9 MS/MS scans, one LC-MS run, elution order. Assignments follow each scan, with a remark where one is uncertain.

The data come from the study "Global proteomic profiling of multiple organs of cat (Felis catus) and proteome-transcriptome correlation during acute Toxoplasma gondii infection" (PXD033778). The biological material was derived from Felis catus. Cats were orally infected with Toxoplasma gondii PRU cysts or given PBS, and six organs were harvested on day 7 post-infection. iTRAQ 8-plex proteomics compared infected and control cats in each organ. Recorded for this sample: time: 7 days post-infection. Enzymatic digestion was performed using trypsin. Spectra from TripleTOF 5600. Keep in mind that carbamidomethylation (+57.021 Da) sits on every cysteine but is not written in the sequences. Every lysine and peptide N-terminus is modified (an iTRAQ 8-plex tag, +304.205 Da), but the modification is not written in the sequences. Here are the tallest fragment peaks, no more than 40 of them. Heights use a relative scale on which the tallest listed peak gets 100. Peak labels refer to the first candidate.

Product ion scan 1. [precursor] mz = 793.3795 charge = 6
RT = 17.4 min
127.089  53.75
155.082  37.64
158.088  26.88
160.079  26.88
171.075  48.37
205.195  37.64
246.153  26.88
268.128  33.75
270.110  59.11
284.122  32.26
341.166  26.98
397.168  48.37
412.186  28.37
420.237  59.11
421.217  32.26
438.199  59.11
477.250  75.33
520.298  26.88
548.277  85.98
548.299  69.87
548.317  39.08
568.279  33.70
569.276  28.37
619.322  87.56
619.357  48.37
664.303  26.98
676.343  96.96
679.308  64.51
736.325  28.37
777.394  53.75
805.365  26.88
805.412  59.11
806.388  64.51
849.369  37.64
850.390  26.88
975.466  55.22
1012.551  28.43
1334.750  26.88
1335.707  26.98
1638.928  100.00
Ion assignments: -
Best candidate: none found

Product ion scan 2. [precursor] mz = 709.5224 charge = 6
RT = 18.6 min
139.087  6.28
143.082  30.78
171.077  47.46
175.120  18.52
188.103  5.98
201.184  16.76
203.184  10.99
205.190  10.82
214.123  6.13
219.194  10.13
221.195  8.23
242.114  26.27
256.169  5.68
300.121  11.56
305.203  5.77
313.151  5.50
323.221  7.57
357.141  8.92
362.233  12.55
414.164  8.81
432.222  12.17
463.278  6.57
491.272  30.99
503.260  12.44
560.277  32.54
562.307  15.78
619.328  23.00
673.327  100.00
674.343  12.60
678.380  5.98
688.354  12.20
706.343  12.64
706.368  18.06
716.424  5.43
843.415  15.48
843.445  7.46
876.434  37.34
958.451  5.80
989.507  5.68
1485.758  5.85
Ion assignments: -
Best candidate: unidentified

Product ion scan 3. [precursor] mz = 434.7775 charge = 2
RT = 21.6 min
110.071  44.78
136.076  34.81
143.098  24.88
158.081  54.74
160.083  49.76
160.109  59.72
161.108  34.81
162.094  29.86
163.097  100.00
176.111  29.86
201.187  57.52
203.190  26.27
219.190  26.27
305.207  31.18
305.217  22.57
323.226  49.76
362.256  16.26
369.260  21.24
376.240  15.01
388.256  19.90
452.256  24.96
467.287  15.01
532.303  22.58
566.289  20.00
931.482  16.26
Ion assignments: -
Best candidate: no confident match

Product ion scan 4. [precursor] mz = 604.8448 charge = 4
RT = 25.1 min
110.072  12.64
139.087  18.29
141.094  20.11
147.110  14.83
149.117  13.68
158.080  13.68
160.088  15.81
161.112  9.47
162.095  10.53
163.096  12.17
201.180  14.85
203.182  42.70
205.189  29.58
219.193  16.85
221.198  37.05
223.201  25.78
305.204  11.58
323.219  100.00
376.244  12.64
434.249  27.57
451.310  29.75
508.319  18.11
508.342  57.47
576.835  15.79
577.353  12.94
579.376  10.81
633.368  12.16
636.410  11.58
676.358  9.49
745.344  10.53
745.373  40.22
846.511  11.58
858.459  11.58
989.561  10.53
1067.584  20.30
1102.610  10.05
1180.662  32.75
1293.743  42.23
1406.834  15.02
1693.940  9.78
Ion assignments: -
Best candidate: unassigned

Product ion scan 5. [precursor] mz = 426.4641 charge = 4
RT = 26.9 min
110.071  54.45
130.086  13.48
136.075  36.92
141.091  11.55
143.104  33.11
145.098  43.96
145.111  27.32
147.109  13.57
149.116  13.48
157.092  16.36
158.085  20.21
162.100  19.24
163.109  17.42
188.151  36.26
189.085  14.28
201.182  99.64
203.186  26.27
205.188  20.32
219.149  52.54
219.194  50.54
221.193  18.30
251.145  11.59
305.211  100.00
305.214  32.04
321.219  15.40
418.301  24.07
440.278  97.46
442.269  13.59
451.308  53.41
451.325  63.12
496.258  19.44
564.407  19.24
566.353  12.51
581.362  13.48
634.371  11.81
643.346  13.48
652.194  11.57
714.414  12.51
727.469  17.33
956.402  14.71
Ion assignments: -
Best candidate: no peptide assigned

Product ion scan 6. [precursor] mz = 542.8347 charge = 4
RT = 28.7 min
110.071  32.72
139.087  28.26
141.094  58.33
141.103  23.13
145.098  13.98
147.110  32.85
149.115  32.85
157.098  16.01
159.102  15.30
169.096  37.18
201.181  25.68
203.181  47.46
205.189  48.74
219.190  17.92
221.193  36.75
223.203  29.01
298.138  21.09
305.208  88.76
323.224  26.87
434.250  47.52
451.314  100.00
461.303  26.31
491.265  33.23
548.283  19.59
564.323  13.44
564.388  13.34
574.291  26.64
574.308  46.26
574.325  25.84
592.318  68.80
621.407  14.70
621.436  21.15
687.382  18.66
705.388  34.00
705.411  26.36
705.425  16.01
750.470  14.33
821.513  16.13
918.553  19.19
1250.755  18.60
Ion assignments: 298.138 -> int(PAE); 434.250 -> b1; 451.314 -> y1; 564.323 -> a3; 574.308 -> b3-18; 592.318 -> b3; 705.411 -> b4; 750.470 -> y4; 821.513 -> y5; 918.553 -> y6
Best candidate: EGTLLKPAEGIK [0.95]

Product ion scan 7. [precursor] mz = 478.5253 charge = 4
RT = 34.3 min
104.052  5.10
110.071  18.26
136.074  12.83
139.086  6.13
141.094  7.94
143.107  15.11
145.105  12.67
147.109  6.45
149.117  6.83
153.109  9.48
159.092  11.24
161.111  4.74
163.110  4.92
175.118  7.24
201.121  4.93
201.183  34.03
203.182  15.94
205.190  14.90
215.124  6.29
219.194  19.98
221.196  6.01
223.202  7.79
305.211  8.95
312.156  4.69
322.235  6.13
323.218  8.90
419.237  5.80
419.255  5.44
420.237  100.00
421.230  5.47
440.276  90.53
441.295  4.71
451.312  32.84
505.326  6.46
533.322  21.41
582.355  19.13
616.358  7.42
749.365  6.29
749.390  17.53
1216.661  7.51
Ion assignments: 305.211 -> cleaved tag; 420.237 -> b1; 451.312 -> y1; 505.326 -> a2; 533.322 -> b2; 616.358 -> b3-18
Best candidate: DLTEEVIGAEVK [0.40]

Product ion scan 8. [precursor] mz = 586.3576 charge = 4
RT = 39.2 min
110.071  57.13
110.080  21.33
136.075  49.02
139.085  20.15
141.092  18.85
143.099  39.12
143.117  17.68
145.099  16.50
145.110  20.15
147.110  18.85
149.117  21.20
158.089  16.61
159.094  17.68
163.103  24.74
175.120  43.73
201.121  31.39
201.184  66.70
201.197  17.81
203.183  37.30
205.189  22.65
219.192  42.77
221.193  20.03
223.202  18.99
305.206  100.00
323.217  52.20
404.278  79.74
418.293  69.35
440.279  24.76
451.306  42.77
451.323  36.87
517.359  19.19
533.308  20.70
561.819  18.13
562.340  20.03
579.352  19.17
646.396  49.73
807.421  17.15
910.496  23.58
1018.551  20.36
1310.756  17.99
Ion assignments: -
Best candidate: unassigned

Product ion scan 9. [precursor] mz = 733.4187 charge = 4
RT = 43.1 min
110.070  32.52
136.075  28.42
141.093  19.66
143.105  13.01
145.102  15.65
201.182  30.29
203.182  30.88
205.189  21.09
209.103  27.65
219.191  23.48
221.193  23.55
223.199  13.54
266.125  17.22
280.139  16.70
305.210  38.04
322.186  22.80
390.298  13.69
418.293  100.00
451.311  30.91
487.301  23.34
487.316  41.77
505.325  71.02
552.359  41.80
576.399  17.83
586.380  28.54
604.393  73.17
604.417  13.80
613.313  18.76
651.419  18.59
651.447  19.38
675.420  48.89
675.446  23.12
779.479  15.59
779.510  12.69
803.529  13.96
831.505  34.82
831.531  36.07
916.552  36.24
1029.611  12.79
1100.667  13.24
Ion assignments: 110.070 -> Imm-H; 136.075 -> Imm-Y; 209.103 -> int(AH); 266.125 -> int(HQ); 280.139 -> int(AHA); 305.210 -> cleaved tag; 322.186 -> int(LAH); 390.298 -> a1; 418.293 -> b1; 451.311 -> y1; 487.316 -> b2-18; 505.325 -> b2; 552.359 -> y2; 576.399 -> a3; 586.380 -> b3-18; 604.393 -> b3; 651.447 -> y3; 675.446 -> b4; 779.479 -> y4; 803.529 -> a6; 831.531 -> b6; 916.552 -> y5; 1029.611 -> y6; 1100.667 -> y7
Best candidate: ISVAGVTSGNVGYLAHAIHQVTK [0.99]